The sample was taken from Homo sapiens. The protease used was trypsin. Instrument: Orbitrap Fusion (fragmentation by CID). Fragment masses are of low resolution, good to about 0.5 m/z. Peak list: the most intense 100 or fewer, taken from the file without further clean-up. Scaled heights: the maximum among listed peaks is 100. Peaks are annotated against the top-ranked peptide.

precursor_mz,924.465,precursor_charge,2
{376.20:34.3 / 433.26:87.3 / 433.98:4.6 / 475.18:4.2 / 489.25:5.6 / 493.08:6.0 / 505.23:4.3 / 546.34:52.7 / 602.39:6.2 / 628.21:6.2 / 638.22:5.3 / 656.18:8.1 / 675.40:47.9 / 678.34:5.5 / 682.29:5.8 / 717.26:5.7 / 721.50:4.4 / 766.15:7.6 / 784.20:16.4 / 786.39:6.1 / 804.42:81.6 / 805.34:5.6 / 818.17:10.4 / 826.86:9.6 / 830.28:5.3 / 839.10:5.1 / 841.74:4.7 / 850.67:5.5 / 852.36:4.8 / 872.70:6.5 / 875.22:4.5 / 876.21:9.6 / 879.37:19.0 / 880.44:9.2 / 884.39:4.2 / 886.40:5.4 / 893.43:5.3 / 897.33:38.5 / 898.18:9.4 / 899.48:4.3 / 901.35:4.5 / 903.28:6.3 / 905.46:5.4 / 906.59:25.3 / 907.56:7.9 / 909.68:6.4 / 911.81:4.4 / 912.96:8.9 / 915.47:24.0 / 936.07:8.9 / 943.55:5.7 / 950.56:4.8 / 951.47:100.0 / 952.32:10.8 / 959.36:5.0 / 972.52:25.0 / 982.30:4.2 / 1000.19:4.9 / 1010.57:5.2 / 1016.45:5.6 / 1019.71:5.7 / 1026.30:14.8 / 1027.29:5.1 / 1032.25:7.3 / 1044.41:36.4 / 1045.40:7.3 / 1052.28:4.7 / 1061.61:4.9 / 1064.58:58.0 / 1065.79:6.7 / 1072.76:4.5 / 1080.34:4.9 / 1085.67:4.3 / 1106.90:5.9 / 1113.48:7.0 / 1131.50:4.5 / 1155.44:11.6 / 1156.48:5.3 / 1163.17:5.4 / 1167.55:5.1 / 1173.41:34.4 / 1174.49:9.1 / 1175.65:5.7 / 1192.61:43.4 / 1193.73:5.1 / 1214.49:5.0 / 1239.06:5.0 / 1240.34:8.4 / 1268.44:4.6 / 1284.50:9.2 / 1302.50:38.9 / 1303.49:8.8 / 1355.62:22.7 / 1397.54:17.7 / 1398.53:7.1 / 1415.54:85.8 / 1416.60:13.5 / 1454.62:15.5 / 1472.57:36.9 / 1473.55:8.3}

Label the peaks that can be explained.
y1 at 376.20, y2 at 433.26, b4-H2O at 475.18, b4 at 493.08, y3 at 546.34, a5 at 628.21, b5-H2O at 638.22, b5 at 656.18, y4 at 675.40, y9(2+) at 678.34, b6-H2O at 766.15, b6 at 784.20, y5-H2O at 786.39, y5 at 804.42, y5 iso1 at 805.34, b7-H2O at 879.37, b7-H2O iso1 at 880.44, b7 at 897.33, b7 iso1 at 898.18, precursor-H2O(2+) at 915.47, y6 at 951.47, y6 iso1 at 952.32, a8 at 1016.45, b8 at 1044.41, b8 iso1 at 1045.40, y7 at 1064.58, b9-H2O at 1155.44, b9 at 1173.41, b9 iso1 at 1174.49, y8 at 1192.61, y8 iso1 at 1193.73, b10-H2O at 1284.50, b10 at 1302.50, b10 iso1 at 1303.49, y9 at 1355.62, b11-H2O at 1397.54, b11 at 1415.54, b11 iso1 at 1416.60, b12-H2O at 1454.62, b12 at 1472.57, b12 iso1 at 1473.55

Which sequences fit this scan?
FTDEYQLFEELGK[TMT6plex]
Confidence in the match: 0.99
Close rivals: none found

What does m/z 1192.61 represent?
m/z 1192.61 corresponds to y8, i.e. the last 8 residues (QLFEELGK), charge 1+.

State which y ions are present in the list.
y1, y2, y3, y4, y5, y6, y7, y8 and y9.